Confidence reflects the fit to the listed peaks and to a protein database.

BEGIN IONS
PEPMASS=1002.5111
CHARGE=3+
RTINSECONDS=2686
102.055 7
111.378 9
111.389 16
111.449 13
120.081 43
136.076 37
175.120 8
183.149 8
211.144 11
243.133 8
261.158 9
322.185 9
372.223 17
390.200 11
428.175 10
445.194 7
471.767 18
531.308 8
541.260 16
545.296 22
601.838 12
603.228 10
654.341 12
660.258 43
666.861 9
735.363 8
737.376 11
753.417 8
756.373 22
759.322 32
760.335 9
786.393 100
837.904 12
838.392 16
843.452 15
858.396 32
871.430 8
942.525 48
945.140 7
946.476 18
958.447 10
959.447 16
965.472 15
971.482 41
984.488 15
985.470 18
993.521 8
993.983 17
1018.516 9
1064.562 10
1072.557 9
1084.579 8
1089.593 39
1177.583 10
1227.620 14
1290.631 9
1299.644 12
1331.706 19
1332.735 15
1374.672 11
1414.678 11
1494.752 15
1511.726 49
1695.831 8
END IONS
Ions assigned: y6 (603.228); y7 +G (660.258); y8 +V (759.322); y9 +V (858.396); y10 +L (971.482); y11 +I (1084.579); y13 +TN (1299.644); y14 +D (1414.678); y15 +P (1511.726); y15^2 (756.373); y16^2 +Y (837.904); b5 (545.296); b8 +LAN (843.452); b9 +V (942.525); b9^2 (471.767); b10 +F (1089.593); b11^2 +I (601.838); b12 +E (1331.706); b10-NH3 (1072.557); int IE (243.133); int FI (261.158); int FIE (390.200); int PDTN (428.175); int PDTNI (541.260); int PDTNIL (654.341); immonium E (102.055); immonium F (120.081); immonium Y (136.076)
Peptide call: TSLDKLANVFIEYPDTNILVVGHTDSSG - near certain, 99%
Modifications: none; Chemical formula: C133H209N33O46; Error: +2.8 ppm; Backbone bonds with an ion: 15 of 27; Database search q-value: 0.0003; Source protein: OmpA/MotB domain protein (Celly_1728, F0RBD0); Location: 131-158; Cleavage: one end was not made by the enzyme; Order taken from the database: T1-K5, L6-N8, T16-N17, H23-G28

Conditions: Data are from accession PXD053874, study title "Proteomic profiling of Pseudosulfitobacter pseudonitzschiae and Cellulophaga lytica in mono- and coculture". Species in the dataset: Cellulophaga lytica and Pseudosulfitobacter pseudonitzschiae. Recorded for this sample: material: cells from agar colonies; medium: RMAR agar (1.2% agar). Digest: trypsin. Mass spectrometer Orbitrap Exploris 480, fragmentation HCD.